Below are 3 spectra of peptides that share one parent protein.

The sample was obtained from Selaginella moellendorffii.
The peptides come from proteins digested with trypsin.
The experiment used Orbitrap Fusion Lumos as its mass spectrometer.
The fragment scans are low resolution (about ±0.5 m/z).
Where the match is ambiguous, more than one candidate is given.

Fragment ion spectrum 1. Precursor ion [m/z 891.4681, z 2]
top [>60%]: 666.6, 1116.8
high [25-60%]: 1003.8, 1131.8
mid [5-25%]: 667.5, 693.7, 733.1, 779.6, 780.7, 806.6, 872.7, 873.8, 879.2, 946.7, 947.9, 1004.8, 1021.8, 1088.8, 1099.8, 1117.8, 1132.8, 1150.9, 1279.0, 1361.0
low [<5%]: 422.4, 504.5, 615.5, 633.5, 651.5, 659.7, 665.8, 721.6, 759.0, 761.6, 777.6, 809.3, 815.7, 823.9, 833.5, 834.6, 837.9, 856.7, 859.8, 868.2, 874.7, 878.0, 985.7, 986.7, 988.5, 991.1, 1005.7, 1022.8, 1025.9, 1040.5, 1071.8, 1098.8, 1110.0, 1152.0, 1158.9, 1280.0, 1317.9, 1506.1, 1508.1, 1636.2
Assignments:
m/z 422.4: y3
m/z 504.5: b4
m/z 615.5: b5-NH3
m/z 666.6: y5
m/z 667.5: y5 M+1
m/z 733.1: y11²⁺
m/z 779.6: y6
m/z 780.7: y6 M+1
m/z 872.7: b7-H2O
m/z 985.7: b8-H2O
m/z 1003.8: b8 or y8-H2O
m/z 1021.8: y8
m/z 1022.8: y8 M+1
m/z 1088.8: a9
m/z 1098.8: b9-H2O
m/z 1099.8: b9-NH3
m/z 1116.8: b9
m/z 1117.8: b9 M+1
m/z 1150.9: y9
m/z 1152.0: y9 M+1
m/z 1279.0: y10
m/z 1280.0: y10 M+1
m/z 1361.0: b11
m/z 1508.1: b12
Candidates, best first:
- GIFWQEEIIPFFQK [confident]

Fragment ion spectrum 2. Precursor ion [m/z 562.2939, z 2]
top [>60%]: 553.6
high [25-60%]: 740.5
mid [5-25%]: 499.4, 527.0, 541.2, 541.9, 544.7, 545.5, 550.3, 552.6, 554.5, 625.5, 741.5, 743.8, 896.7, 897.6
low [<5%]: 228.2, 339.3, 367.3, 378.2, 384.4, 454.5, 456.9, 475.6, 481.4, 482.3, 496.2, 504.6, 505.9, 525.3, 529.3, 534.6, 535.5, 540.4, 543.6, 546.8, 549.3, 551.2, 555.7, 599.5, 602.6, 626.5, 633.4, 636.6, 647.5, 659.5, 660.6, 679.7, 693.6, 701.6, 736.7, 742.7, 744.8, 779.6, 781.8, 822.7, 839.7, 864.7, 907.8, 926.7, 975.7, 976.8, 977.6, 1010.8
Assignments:
m/z 228.2: b2
m/z 367.3: b4-NH3
m/z 384.4: b4
m/z 481.4: b5-H2O
m/z 499.4: b5
m/z 553.6: precursor-H2O²⁺
m/z 625.5: y5
m/z 626.5: y5 M+1
m/z 740.5: y6
m/z 839.7: y7
m/z 896.7: y8
m/z 897.6: y8 M+1
m/z 1010.8: y9
Candidates, best first:
- LNGVDPYFAK [confident]

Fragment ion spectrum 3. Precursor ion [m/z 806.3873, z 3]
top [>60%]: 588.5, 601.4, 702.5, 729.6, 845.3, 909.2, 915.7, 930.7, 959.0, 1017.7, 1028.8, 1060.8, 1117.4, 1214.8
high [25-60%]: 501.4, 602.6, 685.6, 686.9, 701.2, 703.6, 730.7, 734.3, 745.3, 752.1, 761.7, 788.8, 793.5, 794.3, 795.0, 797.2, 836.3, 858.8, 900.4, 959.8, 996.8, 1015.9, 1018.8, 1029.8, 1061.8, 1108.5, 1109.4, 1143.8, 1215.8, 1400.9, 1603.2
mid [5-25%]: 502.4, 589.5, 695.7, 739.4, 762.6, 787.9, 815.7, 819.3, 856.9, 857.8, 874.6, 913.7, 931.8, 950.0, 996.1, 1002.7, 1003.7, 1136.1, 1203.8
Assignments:
m/z 501.4: y5
m/z 588.5: y6
m/z 589.5: y6 M+1
m/z 601.4: b6
m/z 685.6: y7-NH3
m/z 695.7: y13²⁺
m/z 701.2: b12²⁺
m/z 702.5: y7
m/z 703.6: y7 M+1
m/z 729.6: b7
m/z 730.7: b7 M+1
m/z 752.1: y14²⁺
m/z 815.7: y8
m/z 845.3: y15²⁺
m/z 858.8: b15²⁺
m/z 909.2: y16²⁺
m/z 913.7: y9-NH3
m/z 915.7: b8 or b16²⁺
m/z 930.7: y9
m/z 931.8: y9 M+1
m/z 1017.7: y10
m/z 1018.8: y10 M+1
m/z 1028.8: b9
m/z 1029.8: b9 M+1
m/z 1117.4: y20²⁺
m/z 1136.1: b21²⁺
m/z 1143.8: b10
m/z 1203.8: y11
m/z 1214.8: b11
m/z 1215.8: b11 M+1
m/z 1400.9: b12
Candidates, best first:
- LADAMVQWIDAWSDINSPEGAK [confident]

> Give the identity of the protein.
UDP-arabinopyranose mutase (RGP2-1, D8QNK1).

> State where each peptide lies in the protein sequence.
GIFWQEEIIPFFQK (274-287), LNGVDPYFAK (312-321), LADAMVQWIDAWSDINSPEGAK (322-343).

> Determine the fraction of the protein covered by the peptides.
The coverage comes to 46 of 362 residues, or 13%.